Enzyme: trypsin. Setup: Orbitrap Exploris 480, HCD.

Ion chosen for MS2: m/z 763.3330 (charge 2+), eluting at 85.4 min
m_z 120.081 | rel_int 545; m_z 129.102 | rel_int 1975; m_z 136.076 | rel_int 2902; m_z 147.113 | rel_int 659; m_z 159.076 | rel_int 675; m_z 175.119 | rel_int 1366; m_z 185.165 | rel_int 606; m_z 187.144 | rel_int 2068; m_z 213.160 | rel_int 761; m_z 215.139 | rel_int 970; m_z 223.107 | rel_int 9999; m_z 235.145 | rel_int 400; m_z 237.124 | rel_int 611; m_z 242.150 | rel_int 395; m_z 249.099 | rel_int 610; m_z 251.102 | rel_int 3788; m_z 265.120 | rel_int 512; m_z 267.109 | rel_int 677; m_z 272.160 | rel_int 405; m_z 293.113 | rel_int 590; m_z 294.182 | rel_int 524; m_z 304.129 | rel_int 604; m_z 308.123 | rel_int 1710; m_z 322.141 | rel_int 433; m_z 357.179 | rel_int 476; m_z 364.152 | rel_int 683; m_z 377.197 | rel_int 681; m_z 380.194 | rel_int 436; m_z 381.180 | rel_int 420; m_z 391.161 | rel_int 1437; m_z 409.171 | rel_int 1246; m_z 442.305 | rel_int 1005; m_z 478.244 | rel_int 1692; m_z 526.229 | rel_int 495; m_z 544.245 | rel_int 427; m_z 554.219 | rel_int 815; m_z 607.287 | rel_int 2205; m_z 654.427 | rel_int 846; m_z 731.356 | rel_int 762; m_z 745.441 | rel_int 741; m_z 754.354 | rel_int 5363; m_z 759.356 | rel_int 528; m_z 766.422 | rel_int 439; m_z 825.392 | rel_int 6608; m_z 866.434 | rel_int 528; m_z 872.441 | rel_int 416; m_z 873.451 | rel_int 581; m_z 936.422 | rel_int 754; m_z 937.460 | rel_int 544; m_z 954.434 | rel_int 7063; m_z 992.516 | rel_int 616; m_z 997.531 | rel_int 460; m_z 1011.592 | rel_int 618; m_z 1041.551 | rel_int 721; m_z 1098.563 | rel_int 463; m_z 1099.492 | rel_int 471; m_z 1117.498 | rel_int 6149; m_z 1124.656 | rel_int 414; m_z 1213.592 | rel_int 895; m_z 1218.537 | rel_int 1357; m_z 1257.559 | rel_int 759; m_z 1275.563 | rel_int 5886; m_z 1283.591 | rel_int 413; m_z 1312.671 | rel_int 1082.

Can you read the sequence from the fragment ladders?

The precursor is at m/z 763.3330, its charge is 2+, and its neutral mass is 1524.651 Da.

y series, read from the C-terminus, starting from water plus a proton (19.018):
y1 175.119: +156.101 = R
y3 377.197: +202.078 = perhaps A + M, or D + S, or T + T (order unknown)
y4 478.244: +101.047 = T
y5 607.287: +129.043 = E
y6 754.354: +147.067 = F
y7 825.392: +71.038 = A
y8 954.434: +129.042 = E
y9 1117.498: +163.064 = Y
y10 1218.537: +101.039 = T
y11 1275.563: +57.026 = G
Remainder from the last y ion to MH+: 250.10 = perhaps S + Y (order unknown)

The b-ion series, read from the N-terminus, with a start of 1.007 (one proton):
b2 251.102: +250.095 = perhaps S + Y (order unknown)
b3 308.123: +57.021 = G
b4 409.171: +101.048 = T

Combined: [250.095 Da]GTYEAFET[202.078 Da]R. These steps give only the mass of each gap.

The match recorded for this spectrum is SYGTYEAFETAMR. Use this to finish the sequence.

250.095: SY, 250.095 by calculation
202.078: AM, 202.078 by calculation
Peptide mass: 1524.655 Da (calculated).

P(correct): 99%
Explained peaks:
223.107 a2
954.434 y8
825.392 y7
1117.498 y9
1275.563 y11
754.354 y6
251.102 b2
136.076 Imm-Y
607.287 y5
308.123 b3
478.244 y4
391.161 b4-H2O
175.119 y1
1218.537 y10
409.171 b4
554.219 b5-H2O
1257.559 y11-H2O
936.422 y8-H2O
364.152 internal-YEA
377.197 y3
159.076 internal-GT
237.124 internal-TY-CO
304.129 internal-YGT-H2O
293.113 internal-YE
120.081 Imm-F
265.120 internal-TY
1099.492 y9-H2O
322.141 internal-YGT
381.180 a4